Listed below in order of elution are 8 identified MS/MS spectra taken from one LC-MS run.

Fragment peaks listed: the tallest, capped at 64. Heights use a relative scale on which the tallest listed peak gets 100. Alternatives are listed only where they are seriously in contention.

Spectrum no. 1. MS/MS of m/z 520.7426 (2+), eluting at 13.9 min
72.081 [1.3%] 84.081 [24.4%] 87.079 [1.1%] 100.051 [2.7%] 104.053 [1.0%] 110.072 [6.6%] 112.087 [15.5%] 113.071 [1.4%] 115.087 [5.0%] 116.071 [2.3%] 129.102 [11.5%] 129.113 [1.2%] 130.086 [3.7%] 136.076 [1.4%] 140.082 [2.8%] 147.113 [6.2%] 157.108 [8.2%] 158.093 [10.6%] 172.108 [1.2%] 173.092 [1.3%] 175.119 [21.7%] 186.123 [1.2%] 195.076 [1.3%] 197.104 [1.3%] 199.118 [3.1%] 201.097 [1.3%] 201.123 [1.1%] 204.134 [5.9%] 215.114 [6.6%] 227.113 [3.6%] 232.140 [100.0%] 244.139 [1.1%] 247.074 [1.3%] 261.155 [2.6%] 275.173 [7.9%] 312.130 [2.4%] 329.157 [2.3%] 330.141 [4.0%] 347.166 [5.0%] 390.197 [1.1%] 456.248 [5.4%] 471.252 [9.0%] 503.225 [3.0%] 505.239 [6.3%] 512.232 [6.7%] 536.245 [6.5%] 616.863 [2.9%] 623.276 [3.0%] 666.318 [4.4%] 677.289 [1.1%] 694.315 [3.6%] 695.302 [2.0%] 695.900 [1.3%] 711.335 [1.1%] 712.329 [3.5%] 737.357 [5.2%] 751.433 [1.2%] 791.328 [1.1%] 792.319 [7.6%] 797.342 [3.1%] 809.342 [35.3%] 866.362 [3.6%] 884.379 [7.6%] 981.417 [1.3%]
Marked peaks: y1 = 175.119; y2 = 232.140; y3 = 347.166; y5 = 505.239; y7 = 797.342; y8 = 884.379; b2 = 244.139; b4 = 536.245; b5 = 623.276; b6 = 694.315; b7 = 809.342; b8 = 866.362; y1-18 = 157.108; y1-17 = 158.093; y2-17 = 215.114; y3-18 = 329.157; y3-17 = 330.141; b2-17 = 227.113; b6-17 = 677.289; b7-18 = 791.328; b7-17 = 792.319; a1 = 129.113; a6 = 666.318; p-17^2 = 512.232; immonium R-17 = 112.087; immonium Y = 136.076
Candidate sequences:
#1 RSYESAN[Deamidated]GR - 0.99
Modifications: deamidation on N7
Molecular formula: C41H65N15O17
Calculated mass: 1039.4683 Da
Precursor mass error: +2.3 ppm
From protein: Putative RNA-binding protein Luc7-like 2 (LUC7L2, Q9Y383)
Neutral mass: 1039.471 Da
Order not shown by the fragments: Y3-E4

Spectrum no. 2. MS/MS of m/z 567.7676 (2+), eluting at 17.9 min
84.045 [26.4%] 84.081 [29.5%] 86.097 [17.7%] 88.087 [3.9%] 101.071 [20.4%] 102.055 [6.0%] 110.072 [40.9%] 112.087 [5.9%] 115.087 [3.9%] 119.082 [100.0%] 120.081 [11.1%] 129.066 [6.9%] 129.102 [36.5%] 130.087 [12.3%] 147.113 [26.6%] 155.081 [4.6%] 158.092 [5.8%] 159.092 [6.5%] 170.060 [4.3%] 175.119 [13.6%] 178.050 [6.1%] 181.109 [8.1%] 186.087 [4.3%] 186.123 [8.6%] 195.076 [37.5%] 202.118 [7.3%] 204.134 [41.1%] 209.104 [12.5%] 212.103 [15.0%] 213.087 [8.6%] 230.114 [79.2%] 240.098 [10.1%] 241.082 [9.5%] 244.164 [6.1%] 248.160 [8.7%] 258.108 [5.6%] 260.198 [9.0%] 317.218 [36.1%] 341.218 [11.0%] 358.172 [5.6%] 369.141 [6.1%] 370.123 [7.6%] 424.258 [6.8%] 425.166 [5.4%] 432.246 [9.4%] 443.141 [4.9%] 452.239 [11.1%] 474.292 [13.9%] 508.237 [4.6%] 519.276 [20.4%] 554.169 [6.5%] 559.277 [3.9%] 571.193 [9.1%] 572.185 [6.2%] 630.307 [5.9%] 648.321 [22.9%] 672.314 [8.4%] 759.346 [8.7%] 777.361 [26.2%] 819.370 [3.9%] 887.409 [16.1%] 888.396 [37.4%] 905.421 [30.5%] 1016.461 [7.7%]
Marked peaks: y1 = 147.113; y2 = 204.134; y3 = 317.218; y4 = 432.246; y5 = 519.276; y6 = 648.321; y7 = 777.361; y8 = 905.421; b2 = 230.114; b3 = 358.172; y1-18 = 129.102; y1-17 = 130.087; y2-18 = 186.123; y6-18 = 630.307; y7-18 = 759.346; y8-18 = 887.409; y8-17 = 888.396; y9-17 = 1016.461; y9-18^2 = 508.237; b2-18 = 212.103; b2-17 = 213.087; a2 = 202.118; int(QE-18) = 240.098; int(QE) = 258.108; immonium E-18 = 84.045; immonium K-17 = 84.081; immonium L/I = 86.097; immonium Q = 101.071; immonium E = 102.055
Candidate sequences:
#1 TQQEESN[Deamidated]LGK - 0.99
Modifications: deamidation on N7
Molecular formula: C45H75N13O21
Calculated mass: 1133.5200 Da
Precursor mass error: +0.5 ppm
From protein: Atrial natriuretic peptide receptor 3 (NPR3, P17342)
Neutral mass: 1133.521 Da
Order not shown by the fragments: T1-Q2

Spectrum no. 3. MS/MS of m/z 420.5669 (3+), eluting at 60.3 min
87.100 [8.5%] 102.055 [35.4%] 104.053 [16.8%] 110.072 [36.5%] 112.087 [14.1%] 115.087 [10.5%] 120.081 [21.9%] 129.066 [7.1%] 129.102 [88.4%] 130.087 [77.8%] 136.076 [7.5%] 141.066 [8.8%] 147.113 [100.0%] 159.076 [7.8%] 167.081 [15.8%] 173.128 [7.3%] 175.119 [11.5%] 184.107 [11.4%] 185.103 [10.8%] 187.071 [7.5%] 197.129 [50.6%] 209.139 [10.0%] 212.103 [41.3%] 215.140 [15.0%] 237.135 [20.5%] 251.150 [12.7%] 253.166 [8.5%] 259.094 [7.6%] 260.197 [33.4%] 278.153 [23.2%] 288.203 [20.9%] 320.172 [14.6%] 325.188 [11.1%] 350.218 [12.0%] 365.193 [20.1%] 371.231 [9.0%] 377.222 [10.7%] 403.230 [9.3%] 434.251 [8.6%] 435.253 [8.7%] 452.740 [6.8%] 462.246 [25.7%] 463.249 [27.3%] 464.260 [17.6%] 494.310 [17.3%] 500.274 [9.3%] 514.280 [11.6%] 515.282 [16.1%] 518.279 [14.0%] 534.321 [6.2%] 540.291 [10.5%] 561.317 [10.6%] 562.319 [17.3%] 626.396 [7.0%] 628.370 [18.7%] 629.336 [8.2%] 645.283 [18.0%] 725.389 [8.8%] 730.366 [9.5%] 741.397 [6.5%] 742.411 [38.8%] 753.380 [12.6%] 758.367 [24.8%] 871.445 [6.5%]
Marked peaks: y1 = 147.113; y2 = 260.197; y4 = 518.279; y7^2 = 452.740; b6 = 742.411; b7 = 871.445; y1-18 = 129.102; y1-17 = 130.087; y3-18 = 371.231; y4-18 = 500.274; y6-18 = 730.366; b4-18 = 494.310; b6-17 = 725.389; a1 = 102.055; a2 = 215.140; immonium R-17 = 112.087
Candidate sequences:
#1 ELLRTQ[Deamidated]EELK - 0.99
Modifications: deamidation on Q6
Molecular formula: C54H94N14O20
Calculated mass: 1258.6769 Da
Precursor mass error: +1.6 ppm
From protein: Cingulin (CGN, Q9P2M7)
Neutral mass: 1258.679 Da
Order not shown by the fragments: E1-L3, R4-Q6

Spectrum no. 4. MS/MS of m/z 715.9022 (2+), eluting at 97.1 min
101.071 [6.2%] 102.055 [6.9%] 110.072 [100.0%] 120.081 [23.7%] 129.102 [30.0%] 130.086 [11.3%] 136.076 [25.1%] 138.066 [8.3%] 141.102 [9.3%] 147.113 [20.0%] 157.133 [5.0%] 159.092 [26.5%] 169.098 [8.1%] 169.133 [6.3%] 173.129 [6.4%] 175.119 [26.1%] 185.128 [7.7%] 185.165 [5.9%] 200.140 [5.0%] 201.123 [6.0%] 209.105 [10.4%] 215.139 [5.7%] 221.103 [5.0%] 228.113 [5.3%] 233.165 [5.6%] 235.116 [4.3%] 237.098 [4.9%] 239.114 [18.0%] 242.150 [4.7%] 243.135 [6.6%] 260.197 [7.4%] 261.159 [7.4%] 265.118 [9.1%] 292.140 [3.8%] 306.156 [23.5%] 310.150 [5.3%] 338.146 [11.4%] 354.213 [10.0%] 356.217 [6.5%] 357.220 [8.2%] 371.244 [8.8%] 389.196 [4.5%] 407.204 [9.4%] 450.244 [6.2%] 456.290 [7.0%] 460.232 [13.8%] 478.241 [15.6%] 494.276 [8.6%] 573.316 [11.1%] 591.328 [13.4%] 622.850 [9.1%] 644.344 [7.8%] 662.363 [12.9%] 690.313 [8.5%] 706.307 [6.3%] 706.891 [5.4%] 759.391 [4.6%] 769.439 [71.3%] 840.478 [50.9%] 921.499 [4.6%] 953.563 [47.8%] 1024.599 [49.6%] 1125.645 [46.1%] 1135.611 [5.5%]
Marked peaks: y1 = 175.119; y3 = 371.244; y5 = 573.316; y7 = 769.439; y8 = 840.478; y9 = 953.563; y10 = 1024.599; y11 = 1125.645; b2 = 169.098; b3 = 306.156; b4 = 407.204; b5 = 478.241; b6 = 591.328; b7 = 662.363; y3-17 = 354.213; y12-18^2 = 622.850; b4-18 = 389.196; b5-18 = 460.232; a2 = 141.102; a5 = 450.244; p-18^2 = 706.891; int(AL-28) = 157.133; int(AL) = 185.128; int(AH) = 209.105; int(HT-18) = 221.103; int(HT) = 239.114; int(AHT-18) = 292.140; int(AHT) = 310.150; immonium H = 110.072
Candidate sequences:
#1 PAHTALAPVAMPVR - 0.99
Modifications: none
Molecular formula: C64H107N19O16S
Calculated mass: 1429.7864 Da
Precursor mass error: +2.4 ppm
From protein: Protein numb homolog (NUMB, P49757)
Neutral mass: 1429.790 Da
Order not shown by the fragments: P1-A2, P8-V9, A10-M11, P12-V13

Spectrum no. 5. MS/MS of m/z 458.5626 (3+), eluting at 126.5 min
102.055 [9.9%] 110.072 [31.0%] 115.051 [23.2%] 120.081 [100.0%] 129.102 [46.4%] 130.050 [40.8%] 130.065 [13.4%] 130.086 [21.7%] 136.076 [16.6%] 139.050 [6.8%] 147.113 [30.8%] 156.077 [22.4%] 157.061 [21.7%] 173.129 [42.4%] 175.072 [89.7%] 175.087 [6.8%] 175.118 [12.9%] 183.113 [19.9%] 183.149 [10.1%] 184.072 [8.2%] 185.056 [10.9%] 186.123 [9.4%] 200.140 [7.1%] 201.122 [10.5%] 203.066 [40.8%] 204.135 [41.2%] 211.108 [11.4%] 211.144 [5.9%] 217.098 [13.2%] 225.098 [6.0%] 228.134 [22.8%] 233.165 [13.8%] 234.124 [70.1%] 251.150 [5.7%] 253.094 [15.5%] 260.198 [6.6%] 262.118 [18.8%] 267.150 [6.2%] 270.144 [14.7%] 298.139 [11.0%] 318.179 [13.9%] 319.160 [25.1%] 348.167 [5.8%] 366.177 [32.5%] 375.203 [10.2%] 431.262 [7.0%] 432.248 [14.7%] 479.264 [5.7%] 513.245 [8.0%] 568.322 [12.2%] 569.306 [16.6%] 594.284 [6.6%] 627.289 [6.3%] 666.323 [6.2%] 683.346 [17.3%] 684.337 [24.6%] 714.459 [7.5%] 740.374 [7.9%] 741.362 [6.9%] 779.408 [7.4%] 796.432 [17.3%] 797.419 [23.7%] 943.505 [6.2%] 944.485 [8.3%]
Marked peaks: y1 = 147.113; y2 = 204.135; y3 = 319.160; y4 = 432.248; y5 = 569.306; y6 = 684.337; y7 = 797.419; y8 = 944.485; b2 = 203.066; y1-18 = 129.102; y1-17 = 130.086; y2-18 = 186.123; y6-18 = 666.323; y7-18 = 779.408; b2-18 = 185.056; b3-18 = 298.139; a2 = 175.072; int(SI-28) = 173.129; int(SI-18) = 183.113; int(IN-28) = 200.140; int(SI) = 201.122; int(DH-28) = 225.098; int(IN) = 228.134; int(NF-28) = 234.124; int(HI) = 251.150; int(DH) = 253.094; int(NF) = 262.118; int(LDH) = 366.177; int(INF) = 375.203; int(LDHI) = 479.264; int(FLDH) = 513.245; immonium H = 110.072; immonium F = 120.081
Candidate sequences:
#1 DSINFLDHIN[Deamidated]GK - 0.98
Modifications: deamidation on N10
Molecular formula: C60H92N16O21
Calculated mass: 1372.6623 Da
Precursor mass error: +2.7 ppm
From protein: Zinc finger matrin-type protein 2 (ZMAT2, Q96NC0)
Neutral mass: 1372.666 Da
Order not shown by the fragments: D1-S2, I3-N4

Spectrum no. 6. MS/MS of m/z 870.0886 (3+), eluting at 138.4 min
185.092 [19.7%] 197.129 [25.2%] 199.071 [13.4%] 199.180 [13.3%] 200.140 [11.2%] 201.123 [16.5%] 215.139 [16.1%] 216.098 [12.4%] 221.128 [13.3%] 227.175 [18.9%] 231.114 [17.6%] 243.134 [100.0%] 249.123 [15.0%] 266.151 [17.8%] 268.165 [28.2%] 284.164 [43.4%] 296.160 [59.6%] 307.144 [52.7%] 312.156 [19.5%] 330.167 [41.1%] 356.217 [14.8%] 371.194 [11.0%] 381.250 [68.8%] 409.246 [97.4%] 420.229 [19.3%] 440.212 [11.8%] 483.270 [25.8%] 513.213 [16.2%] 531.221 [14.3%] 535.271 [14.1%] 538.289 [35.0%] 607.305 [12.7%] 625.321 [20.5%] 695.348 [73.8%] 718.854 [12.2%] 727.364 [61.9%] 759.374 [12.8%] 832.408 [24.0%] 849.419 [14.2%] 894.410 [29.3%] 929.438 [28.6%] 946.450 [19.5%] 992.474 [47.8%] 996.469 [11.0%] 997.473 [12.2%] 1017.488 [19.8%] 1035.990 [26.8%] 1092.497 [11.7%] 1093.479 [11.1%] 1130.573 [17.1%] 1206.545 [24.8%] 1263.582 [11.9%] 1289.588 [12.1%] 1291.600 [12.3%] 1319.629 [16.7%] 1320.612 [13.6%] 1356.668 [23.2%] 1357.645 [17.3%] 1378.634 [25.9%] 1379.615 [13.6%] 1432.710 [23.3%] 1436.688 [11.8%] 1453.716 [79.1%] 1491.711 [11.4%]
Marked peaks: y4 = 483.270; y6 = 695.348; y7 = 832.408; y8 = 946.450; y9 = 1017.488; y10 = 1130.573; y12 = 1356.668; y13 = 1453.716; y13^2 = 727.364; y16^2 = 894.410; y18^2 = 992.474; y19^2 = 1035.990; b3 = 296.160; b4 = 409.246; b5 = 538.289; b6 = 625.321; y13-17 = 1436.688; y13-17^2 = 718.854; b6-18 = 607.305; b19-17^2 = 997.473; a3 = 268.165; a4 = 381.250; int(SP) = 185.092; int(PV) = 197.129; int(IL-28) = 199.180; int(LE-28) = 215.139; int(IL) = 227.175; int(LE) = 243.134; int(SPV-18) = 266.151; int(SPV) = 284.164; int(LES-18) = 312.156; int(LES) = 330.167; int(ILE) = 356.217; int(SPVS) = 371.194; int(PVSSC[Carbamidomethyl]) = 531.221
Candidate sequences:
#1 [Gln->pyro-Glu]-QAILESPVSSC[Carbamidomethyl]PPELANHPDAQHK - 0.99
Modifications: cyclisation to pyroglutamate on the N-terminus and carbamidomethylation on C11
Molecular formula: C112H174N32O38S
Calculated mass: 2607.2388 Da
Precursor mass error: +2.0 ppm
From protein: Probable ATP-dependent RNA helicase DDX23 (DDX23, Q9BUQ8)
Neutral mass: 2607.244 Da
Order not shown by the fragments: Q1-I3, P7-V8, S9-C11, P13-E14, P19-D20, A21-K24

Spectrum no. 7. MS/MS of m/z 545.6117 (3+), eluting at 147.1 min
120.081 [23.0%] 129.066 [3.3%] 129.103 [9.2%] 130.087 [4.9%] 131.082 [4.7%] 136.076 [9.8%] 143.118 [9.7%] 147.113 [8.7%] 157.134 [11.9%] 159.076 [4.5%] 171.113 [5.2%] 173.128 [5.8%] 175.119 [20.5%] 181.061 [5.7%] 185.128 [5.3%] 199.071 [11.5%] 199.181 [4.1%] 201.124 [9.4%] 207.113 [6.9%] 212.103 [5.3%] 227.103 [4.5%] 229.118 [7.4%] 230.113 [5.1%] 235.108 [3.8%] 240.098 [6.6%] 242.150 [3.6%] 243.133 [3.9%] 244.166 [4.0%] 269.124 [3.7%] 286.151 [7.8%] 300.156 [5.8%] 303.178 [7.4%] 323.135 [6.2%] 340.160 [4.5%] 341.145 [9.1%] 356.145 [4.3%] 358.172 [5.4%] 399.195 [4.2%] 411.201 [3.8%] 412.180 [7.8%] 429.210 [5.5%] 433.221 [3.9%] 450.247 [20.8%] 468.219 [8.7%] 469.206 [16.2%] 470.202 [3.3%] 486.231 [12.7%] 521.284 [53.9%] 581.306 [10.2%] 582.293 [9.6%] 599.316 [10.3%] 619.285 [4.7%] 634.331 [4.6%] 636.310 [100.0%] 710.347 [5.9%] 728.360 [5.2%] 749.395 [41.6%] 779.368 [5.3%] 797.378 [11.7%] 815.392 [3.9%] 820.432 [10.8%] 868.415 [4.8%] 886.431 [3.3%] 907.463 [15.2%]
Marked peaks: y1 = 175.119; y2 = 303.178; y3 = 450.247; y4 = 521.284; y5 = 636.310; y6 = 749.395; y7 = 820.432; y8 = 907.463; b2 = 230.113; b3 = 358.172; b4 = 429.210; b5 = 486.231; b6 = 599.316; b7 = 728.360; b8 = 815.392; b9 = 886.431; y2-17 = 286.151; y3-17 = 433.221; y5-17 = 619.285; b2-18 = 212.103; b3-18 = 340.160; b3-17 = 341.145; b4-18 = 411.201; b4-17 = 412.180; b5-18 = 468.219; b5-17 = 469.206; b6-18 = 581.306; b6-17 = 582.293; b7-18 = 710.347; b8-18 = 797.378; b9-18 = 868.415; int(AG) = 129.066; int(SA-28) = 131.082; int(GL-28) = 143.118; int(AI-28) = 157.134; int(SA) = 159.076; int(GL) = 171.113; int(AI) = 185.128; int(ID-28) = 201.124; int(ID) = 229.118; int(AGL) = 242.150; int(LE) = 243.133; int(GLE) = 300.156; immonium F = 120.081
Candidate sequences:
#1 QTQAGLESAIDAFQR - 0.99
Modifications: none
Molecular formula: C69H111N21O25
Calculated mass: 1633.8060 Da
Precursor mass error: +4.4 ppm
From protein: Rhophilin-2 (RHPN2, Q8IUC4)
Neutral mass: 1633.813 Da
Order not shown by the fragments: Q1-T2

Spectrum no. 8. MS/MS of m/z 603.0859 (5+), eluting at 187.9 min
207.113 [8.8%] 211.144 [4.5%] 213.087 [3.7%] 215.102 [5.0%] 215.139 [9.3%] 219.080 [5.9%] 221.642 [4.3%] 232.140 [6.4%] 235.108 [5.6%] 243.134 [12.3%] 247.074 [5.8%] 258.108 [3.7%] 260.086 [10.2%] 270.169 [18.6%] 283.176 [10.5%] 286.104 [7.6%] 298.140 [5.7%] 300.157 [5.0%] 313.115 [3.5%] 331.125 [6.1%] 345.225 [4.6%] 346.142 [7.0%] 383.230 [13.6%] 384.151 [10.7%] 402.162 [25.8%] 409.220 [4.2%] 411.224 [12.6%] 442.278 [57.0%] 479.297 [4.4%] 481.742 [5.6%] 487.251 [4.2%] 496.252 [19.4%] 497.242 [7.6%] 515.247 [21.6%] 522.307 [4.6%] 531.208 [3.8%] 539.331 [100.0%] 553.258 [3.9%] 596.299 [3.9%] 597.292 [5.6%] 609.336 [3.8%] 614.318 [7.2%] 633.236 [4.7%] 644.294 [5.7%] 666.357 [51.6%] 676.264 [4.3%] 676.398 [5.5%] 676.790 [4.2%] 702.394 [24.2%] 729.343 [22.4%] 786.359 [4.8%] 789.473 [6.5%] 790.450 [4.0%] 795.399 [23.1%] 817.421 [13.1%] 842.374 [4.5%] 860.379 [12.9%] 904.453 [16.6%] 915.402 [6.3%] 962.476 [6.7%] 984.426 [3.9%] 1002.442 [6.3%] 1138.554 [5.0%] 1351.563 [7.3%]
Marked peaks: y2 = 232.140; y3 = 345.225; y4 = 442.278; y4^2 = 221.642; y5 = 539.331; y5^2 = 270.169; y6 = 702.394; y7 = 817.421; y8 = 904.453; y10 = 1138.554; b3 = 260.086; b4 = 331.125; b5 = 402.162; b6 = 515.247; b7 = 614.318; b8 = 729.343; b9 = 860.379; y5-17 = 522.307; b4-18 = 313.115; b5-18 = 384.151; b7-18 = 596.299; b9-18 = 842.374; a6 = 487.251; int(SF-28) = 207.113; int(PL) = 211.144; int(VD) = 215.102; int(DM-28) = 219.080; int(SF) = 235.108; int(DM) = 247.074; int(DAA) = 258.108; int(PGK) = 283.176; int(VDM) = 346.142; int(PM[Oxidation]C[Carbamidomethyl]VE) = 633.236
Candidate sequences:
#1 SGDAAIVDMVPGKPM[Oxidation]C[Carbamidomethyl]VESFSDYPPLGR - 0.98
Modifications: oxidation on M15 and carbamidomethylation on C16
Molecular formula: C130H203N33O43S3
Calculated mass: 3010.3875 Da
Precursor mass error: +1.9 ppm
Neutral mass: 3010.393 Da
Order not shown by the fragments: S1-D3, V10-E18, S19-F20, G27-R28

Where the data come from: Material from Homo sapiens was analysed. Recorded for this sample: material: cell line; strain: JHOS4. Digestion was done with trypsin. Spectra were acquired by HCD fragmentation.